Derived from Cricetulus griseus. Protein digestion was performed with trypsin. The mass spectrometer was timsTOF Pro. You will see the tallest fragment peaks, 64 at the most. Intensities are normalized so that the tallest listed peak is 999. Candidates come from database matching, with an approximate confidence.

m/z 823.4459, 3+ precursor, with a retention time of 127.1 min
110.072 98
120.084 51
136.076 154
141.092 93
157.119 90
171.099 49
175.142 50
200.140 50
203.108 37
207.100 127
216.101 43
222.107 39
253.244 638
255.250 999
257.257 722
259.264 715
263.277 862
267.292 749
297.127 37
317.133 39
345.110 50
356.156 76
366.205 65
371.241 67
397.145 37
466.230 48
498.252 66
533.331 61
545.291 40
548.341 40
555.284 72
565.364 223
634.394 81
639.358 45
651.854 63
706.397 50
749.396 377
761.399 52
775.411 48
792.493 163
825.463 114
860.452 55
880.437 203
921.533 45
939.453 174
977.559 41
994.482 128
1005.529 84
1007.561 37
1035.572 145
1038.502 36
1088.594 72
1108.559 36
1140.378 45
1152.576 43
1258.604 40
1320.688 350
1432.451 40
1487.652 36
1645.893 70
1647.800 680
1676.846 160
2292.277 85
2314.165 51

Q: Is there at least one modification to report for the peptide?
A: Reportable modification: yes; a TMTpro tag on the N-terminus and a TMTpro tag on K17.

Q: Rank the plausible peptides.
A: [TMTpro]-EVTDMNLNVINEGGINK[TMTpro]
Confidence in the match: 99%
Close rivals: -

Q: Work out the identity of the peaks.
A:
- b2, 533.331
- y2-NH3, 548.341
- y2, 565.364
- b4, 749.396
- y5, 792.493
- b5, 880.437
- y6, 921.533
- b6, 994.482
- y7, 1035.572
- b9, 1320.688
- b12, 1676.846